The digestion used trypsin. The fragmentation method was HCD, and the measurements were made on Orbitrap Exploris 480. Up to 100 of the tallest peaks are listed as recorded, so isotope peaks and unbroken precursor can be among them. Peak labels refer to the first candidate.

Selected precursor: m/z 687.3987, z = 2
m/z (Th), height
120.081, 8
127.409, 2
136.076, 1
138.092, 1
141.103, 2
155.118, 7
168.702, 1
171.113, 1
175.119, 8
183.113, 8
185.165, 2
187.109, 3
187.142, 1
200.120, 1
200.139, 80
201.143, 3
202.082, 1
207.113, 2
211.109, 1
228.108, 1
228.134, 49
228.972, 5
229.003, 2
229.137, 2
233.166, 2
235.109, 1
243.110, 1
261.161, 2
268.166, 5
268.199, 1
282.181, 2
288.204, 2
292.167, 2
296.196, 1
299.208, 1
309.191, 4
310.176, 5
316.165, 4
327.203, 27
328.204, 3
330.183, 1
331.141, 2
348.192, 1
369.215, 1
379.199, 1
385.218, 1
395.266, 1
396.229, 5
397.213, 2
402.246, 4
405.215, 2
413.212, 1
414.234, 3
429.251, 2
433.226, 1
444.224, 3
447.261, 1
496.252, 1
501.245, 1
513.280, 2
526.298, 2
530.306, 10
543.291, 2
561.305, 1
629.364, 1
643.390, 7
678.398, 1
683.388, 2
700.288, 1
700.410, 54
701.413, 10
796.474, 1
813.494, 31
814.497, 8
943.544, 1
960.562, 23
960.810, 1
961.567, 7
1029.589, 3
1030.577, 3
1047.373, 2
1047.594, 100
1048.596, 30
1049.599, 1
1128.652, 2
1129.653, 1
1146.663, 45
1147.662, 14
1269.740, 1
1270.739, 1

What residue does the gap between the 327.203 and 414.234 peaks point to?
Observed 87.031, residue mass 87.032, matched to serine (S).

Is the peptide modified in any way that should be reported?
No reportable modification.

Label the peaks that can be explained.
175.119 [y1] | 288.204 [y2] | 402.246 [y3] | 530.306 [y4] | 643.390 [y5] | 700.410 [y6] | 813.494 [y7] | 960.562 [y8] | 1047.594 [y9] | 1146.663 [y10] | 228.134 [b2] | 327.203 [b3] | 414.234 [b4] | 561.305 [b5] | 385.218 [y3-NH3] | 513.280 [y4-NH3] | 683.388 [y6-NH3] | 796.474 [y7-NH3] | 943.544 [y8-NH3] | 1029.589 [y9-H2O] | 1030.577 [y9-NH3] | 1128.652 [y10-H2O] | 211.109 [b2-NH3] | 309.191 [b3-H2O] | 310.176 [b3-NH3] | 397.213 [b4-NH3] | 543.291 [b5-H2O] | 200.139 [a2] | 299.208 [a3] | 678.398 [parent-H2O^2] | 171.113 [internal LG] | 187.109 [internal VS] | 207.113 [internal SF-CO] | 233.166 [internal FL-CO] | 235.109 [internal SF] | 243.110 [internal QN] | 261.161 [internal FL] | 330.183 [internal SFL-H2O] | 348.192 [internal SFL] | 405.215 [internal SFLG] | 413.212 [internal GIQN] | 447.261 [internal LVSF] | 120.081 [immonium F] | 201.143 [a2+i] | 229.137 [b2+i] | 328.204 [b3+i] | 701.413 [y6+i] | 814.497 [y7+i] | 961.567 [y8+i] | 1048.596 [y9+i] | 1049.599 [y9+2i] | 1129.653 [y10-H2O+i] | 1147.662 [y10+i]

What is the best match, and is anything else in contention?
NLVSFLGIQNIR (secure)

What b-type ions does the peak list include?
b2, b3, b4 and b5.

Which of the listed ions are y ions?
y1, y2, y3, y4, y5, y6, y7, y8, y9 and y10.

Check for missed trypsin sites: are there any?
Zero.